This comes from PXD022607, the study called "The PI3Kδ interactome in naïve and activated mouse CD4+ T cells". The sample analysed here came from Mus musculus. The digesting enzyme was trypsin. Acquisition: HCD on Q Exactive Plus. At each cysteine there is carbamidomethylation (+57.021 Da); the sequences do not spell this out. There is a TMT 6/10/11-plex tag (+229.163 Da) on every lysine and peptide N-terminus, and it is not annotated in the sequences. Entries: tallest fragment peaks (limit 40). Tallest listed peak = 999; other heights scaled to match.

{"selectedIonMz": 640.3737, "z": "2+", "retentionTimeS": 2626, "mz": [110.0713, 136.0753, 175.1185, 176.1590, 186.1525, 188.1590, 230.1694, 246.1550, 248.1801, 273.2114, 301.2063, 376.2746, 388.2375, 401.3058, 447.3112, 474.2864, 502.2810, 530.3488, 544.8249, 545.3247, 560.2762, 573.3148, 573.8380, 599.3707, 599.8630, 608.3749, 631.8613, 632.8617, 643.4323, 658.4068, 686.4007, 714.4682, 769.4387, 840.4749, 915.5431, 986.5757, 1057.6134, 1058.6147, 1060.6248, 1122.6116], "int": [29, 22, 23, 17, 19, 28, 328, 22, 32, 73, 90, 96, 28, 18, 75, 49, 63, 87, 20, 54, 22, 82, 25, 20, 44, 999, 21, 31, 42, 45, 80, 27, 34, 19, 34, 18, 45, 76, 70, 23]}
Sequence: ASNALM(+15.99)AK
Estimated confidence: firm
Modified residues: oxidation on M6
Formula: C49[13C]8H100N12[15N]2O16S
Monoisotopic mass: 1278.7372 Da
Cleavages seen: 7 of 7
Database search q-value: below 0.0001
Protein: A-kinase anchor protein 13 (Akap13, E9Q394)
Residues: 1236-1243
Organism: Mus musculus
Order not shown by the fragments: none
Matched peaks: [(230.1694, "tag ion"), (273.2114, "a1"), (301.2063, "b1"), (376.2746, "y1"), (388.2375, "b2"), (447.3112, "y2"), (474.2864, "a3"), (502.2810, "b3"), (530.3488, "y3-CH4SO"), (545.3247, "a4"), (573.3148, "b4"), (608.3749, "prec-CH4SO^2"), (631.8613, "prec-NH3^2"), (643.4323, "y4-CH4SO"), (658.4068, "a5"), (686.4007, "b5"), (714.4682, "y5-CH4SO"), (769.4387, "b6-CH4SO"), (840.4749, "b7-CH4SO"), (915.5431, "y7-CH4SO")]